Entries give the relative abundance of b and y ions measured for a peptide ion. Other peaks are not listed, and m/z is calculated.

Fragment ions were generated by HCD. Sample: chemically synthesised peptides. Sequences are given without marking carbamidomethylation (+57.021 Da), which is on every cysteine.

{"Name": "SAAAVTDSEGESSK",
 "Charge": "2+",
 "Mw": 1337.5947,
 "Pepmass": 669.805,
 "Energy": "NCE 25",
 "m_z": [159.076, 230.114, 301.151, 321.177, 400.219, 519.733, 723.316, 838.342, 939.390, 1038.459, 1109.496],
 "rel_int": [20, 36, 44, 5, 26, 8, 7, 28, 100, 38, 22],
 "ion": ["b2", "b3", "b4", "y3", "b5", "y10(2+)", "y7", "y8", "y9", "y10", "y11"]}

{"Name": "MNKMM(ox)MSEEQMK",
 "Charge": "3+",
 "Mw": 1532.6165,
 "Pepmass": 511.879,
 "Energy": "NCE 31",
 "m_z": [147.113, 246.091, 278.153, 326.634, 374.186, 406.212, 505.226, 535.254, 580.726, 644.774, 652.262, 664.297, 701.795, 751.329, 882.370, 1029.405, 1160.445],
 "rel_int": [53, 5, 28, 6, 17, 11, 8, 22, 5, 46, 14, 40, 100, 61, 28, 20, 18],
 "ion": ["y1", "b2", "y2", "b5(2+)", "b3", "y3", "b4", "y4", "y9(2+)", "y10(2+)", "b5", "y5", "y11(2+)", "y6", "y7", "y8", "y9"]}

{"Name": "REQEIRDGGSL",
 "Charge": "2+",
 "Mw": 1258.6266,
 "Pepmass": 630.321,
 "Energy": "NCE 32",
 "m_z": [132.102, 219.134, 286.151, 406.722, 414.210, 464.236, 521.257, 543.252, 564.773, 604.305, 656.336, 717.389, 846.432, 974.490, 1103.533],
 "rel_int": [6, 13, 12, 19, 5, 100, 4, 45, 17, 10, 17, 47, 5, 15, 21],
 "ion": ["y1", "y2", "b2", "b6(2+)", "b3", "b7(2+)", "b9(2+)", "b4", "b10(2+)", "y6", "b5", "y7", "y8", "y9", "y10"]}

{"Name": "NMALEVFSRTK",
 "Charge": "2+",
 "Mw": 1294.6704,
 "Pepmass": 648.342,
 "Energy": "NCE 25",
 "m_z": [147.113, 246.091, 248.160, 317.128, 404.262, 430.212, 490.282, 491.294, 524.766, 525.801, 559.254, 575.290, 591.321, 638.362, 658.323, 737.430, 805.391, 866.473, 892.423, 979.557, 1048.524, 1050.594, 1149.572],
 "rel_int": [6, 77, 11, 100, 7, 27, 10, 20, 2, 57, 22, 1, 20, 59, 14, 53, 3, 85, 2, 71, 11, 66, 6],
 "ion": ["y1", "b2", "y2", "b3", "y3", "b4", "y8(2+)", "y4", "b9(2+)", "y9(2+)", "b5", "b10(2+)", "y10(2+)", "y5", "b6", "y6", "b7", "y7", "b8", "y8", "b9", "y9", "b10"]}

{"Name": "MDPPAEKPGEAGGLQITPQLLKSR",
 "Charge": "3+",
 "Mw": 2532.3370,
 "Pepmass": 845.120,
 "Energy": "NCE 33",
 "m_z": [175.119, 247.075, 262.151, 344.127, 372.740, 390.246, 421.266, 441.180, 471.790, 503.330, 592.362, 616.414, 641.260, 744.473, 841.525, 866.408, 883.002, 942.573, 947.049, 1011.571, 1047.089, 1055.657, 1095.616, 1136.604, 1144.142, 1183.716, 1410.843, 1764.997],
 "rel_int": [8, 11, 6, 4, 3, 5, 29, 2, 13, 8, 2, 8, 2, 4, 100, 3, 15, 45, 5, 2, 5, 31, 13, 3, 13, 14, 2, 3],
 "ion": ["y1", "b2", "y2", "b3", "y6(2+)", "y3", "y7(2+)", "b4", "y8(2+)", "y4", "y10(2+)", "y5", "b6", "y6", "y7", "b8", "y17(2+)", "y8", "y18(2+)", "y19(2+)", "y20(2+)", "y9", "y21(2+)", "b22(2+)", "y22(2+)", "y10", "y13", "y17"]}

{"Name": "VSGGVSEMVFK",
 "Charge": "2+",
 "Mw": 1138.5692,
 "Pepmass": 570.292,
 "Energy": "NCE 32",
 "m_z": [147.113, 187.108, 244.129, 294.181, 301.151, 393.250, 400.219, 420.220, 520.758, 524.290, 653.333, 740.365, 747.334, 839.433, 896.455, 953.476, 1040.508],
 "rel_int": [20, 60, 3, 34, 31, 18, 5, 2, 3, 18, 14, 90, 8, 13, 23, 100, 97],
 "ion": ["y1", "b2", "b3", "y2", "b4", "y3", "b5", "y7(2+)", "y10(2+)", "y4", "y5", "y6", "b8", "y7", "y8", "y9", "y10"]}

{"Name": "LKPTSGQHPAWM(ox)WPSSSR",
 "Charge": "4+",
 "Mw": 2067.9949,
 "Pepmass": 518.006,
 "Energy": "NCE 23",
 "m_z": [175.119, 242.186, 267.138, 349.183, 360.177, 401.880, 436.215, 450.892, 453.208, 512.919, 533.268, 602.317, 609.946, 610.779, 675.835, 719.347, 768.874, 815.365, 849.458, 865.889, 866.383],
 "rel_int": [1, 21, 29, 4, 4, 1, 20, 4, 1, 9, 100, 12, 49, 3, 68, 8, 12, 4, 2, 3, 2],
 "ion": ["y1", "b2", "y5(2+)", "y3", "y6(2+)", "b11(3+)", "y4", "b12(3+)", "y11(3+)", "b13(3+)", "y5", "b11(2+)", "y16(3+)", "y10(2+)", "b12(2+)", "y6", "b13(2+)", "y14(2+)", "b8", "y15(2+)", "y7"]}

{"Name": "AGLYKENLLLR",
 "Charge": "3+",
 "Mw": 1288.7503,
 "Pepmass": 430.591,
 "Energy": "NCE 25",
 "m_z": [129.066, 144.605, 175.119, 201.147, 242.150, 257.689, 288.203, 314.711, 331.679, 379.232, 388.701, 401.287, 443.279, 445.243, 514.371, 524.811, 533.308, 581.353, 609.864, 628.414, 662.351, 757.457, 776.394, 885.552, 889.478, 1002.562, 1048.615],
 "rel_int": [13, 1, 8, 2, 6, 1, 25, 1, 1, 1, 2, 35, 30, 1, 7, 84, 1, 35, 100, 9, 2, 23, 9, 7, 4, 1, 2],
 "ion": ["b2", "y2(2+)", "y1", "y3(2+)", "b3", "y4(2+)", "y2", "y5(2+)", "b6(2+)", "y6(2+)", "b7(2+)", "y3", "y7(2+)", "b8(2+)", "y4", "y8(2+)", "b5", "y9(2+)", "y10(2+)", "y5", "b6", "y6", "b7", "y7", "b8", "b9", "y8"]}

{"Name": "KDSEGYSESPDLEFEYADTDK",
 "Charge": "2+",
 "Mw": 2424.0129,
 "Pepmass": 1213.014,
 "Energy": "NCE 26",
 "m_z": [147.113, 244.129, 262.140, 331.161, 363.187, 460.204, 478.214, 517.225, 549.251, 680.289, 712.315, 767.321, 841.357, 857.360, 896.363, 974.410, 983.395, 983.415, 988.426, 1031.924, 1080.448, 1091.453, 1117.468, 1139.961, 1148.966, 1195.475, 1230.552, 1308.559, 1345.579, 1437.602, 1442.632, 1529.664, 1584.670, 1658.707, 1713.713, 1745.739, 1876.776, 1908.802, 1947.813],
 "rel_int": [22, 25, 26, 11, 97, 43, 58, 13, 63, 72, 74, 32, 36, 8, 90, 6, 100, 100, 58, 5, 10, 17, 34, 15, 9, 78, 57, 21, 7, 38, 96, 71, 15, 18, 27, 40, 13, 9, 13],
 "ion": ["y1", "b2", "y2", "b3", "y3", "b4", "y4", "b5", "y5", "b6", "y6", "b7", "y7", "b15(2+)", "b8", "b17(2+)", "b9", "y17(2+)", "y8", "b18(2+)", "b10", "y19(2+)", "y9", "b20(2+)", "y20(2+)", "b11", "y10", "b12", "y11", "b13", "y12", "y13", "b14", "y14", "b15", "y15", "b16", "y16", "b17"]}